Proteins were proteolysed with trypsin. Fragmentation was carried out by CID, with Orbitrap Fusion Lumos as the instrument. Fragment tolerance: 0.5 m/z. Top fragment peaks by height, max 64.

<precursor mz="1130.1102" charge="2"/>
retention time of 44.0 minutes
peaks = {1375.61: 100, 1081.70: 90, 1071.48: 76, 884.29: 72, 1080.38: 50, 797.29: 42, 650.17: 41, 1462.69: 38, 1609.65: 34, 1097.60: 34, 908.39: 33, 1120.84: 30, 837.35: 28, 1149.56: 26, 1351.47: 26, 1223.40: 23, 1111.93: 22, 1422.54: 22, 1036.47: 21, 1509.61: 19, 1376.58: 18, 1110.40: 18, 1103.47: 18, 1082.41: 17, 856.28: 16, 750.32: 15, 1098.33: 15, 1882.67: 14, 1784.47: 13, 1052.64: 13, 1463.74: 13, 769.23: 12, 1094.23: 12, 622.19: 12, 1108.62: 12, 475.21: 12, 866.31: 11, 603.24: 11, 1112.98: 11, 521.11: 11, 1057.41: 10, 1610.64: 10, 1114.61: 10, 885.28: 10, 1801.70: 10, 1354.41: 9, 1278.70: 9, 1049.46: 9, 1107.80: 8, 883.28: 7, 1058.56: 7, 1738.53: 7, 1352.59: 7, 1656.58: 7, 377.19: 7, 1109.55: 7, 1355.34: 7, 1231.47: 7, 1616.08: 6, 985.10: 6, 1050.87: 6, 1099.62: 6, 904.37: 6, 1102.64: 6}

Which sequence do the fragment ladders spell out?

Precursor m/z = 1130.1102, charge = 2+, neutral mass = 2258.206 Da.

y series, reading in from the C-terminus, initial value water plus a proton (19.018):
y2 475.21: +456.19 = a gap that fits K(+229.16) + V (order open)
y3 603.24: +128.03 = Q
y4 750.32: +147.08 = F
y5 837.35: +87.03 = S
y6 908.39: +71.04 = A
y7 1036.47: +128.08 = Q
y8 1149.56: +113.09 = L/I
y9 1278.70: +129.14 = E
y10 1375.61: +96.91 = P
y11 1462.69: +87.08 = S
y12 1609.65: +146.96 = F
Subtract the last y ion from the whole peptide (MH+): 649.56 = a gap, left open

Series: b; read from: N-terminus; start: a proton (1.007):
b1 377.19: +376.18 = F with the terminal +229.16
b3 521.11: +143.92 = a gap that fits G + S (order open)
b4 650.17: +129.06 = E
b5 797.29: +147.12 = F
b6 884.29: +87.00 = S
b8 1110.40: +226.11 = a gap that fits E + P, or L/I + L/I (order open)
b9 1223.40: +113.00 = L/I
b10 1351.47: +128.07 = Q
b11 1422.54: +71.07 = A
b12 1509.61: +87.07 = S
b13 1656.58: +146.97 = F
Last b -> MH+ - H2O (whole peptide): 584.62 = a gap, left open

That gives (tmt)-F[143.92 Da]EFSPELQASFQ[456.19 Da]; these steps do not settle the rest. Leu and Ile weigh the same, so both are written L.

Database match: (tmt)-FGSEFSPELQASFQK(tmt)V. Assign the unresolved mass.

GS accounts for the 143.92 gap (calc. 144.053).
K(tmt)V accounts for the 456.19 gap (calc. 456.326).
Peptide mass: 2258.199 Da (calculated).

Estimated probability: 99%
Peak annotations:
* 377.19 = b1
* 475.21 = y2
* 521.11 = b3
* 603.24 = y3
* 622.19 = a4
* 650.17 = b4
* 750.32 = y4
* 769.23 = a5
* 797.29 = b5
* 837.35 = y5
* 856.28 = a6
* 866.31 = b6-H2O
* 884.29 = b6
* 885.28 = b6 isotope
* 904.37 = y14-H2O++
* 908.39 = y6
* 1036.47 = y7
* 1071.48 = b15++
* 1082.41 = a8
* 1110.40 = b8
* 1120.84 = prec-H2O++
* 1149.56 = y8
* 1223.40 = b9
* 1278.70 = y9
* 1351.47 = b10
* 1352.59 = b10 isotope
* 1375.61 = y10
* 1376.58 = y10 isotope
* 1422.54 = b11
* 1462.69 = y11
* 1463.74 = y11 isotope
* 1509.61 = b12
* 1609.65 = y12
* 1610.64 = y12 isotope
* 1656.58 = b13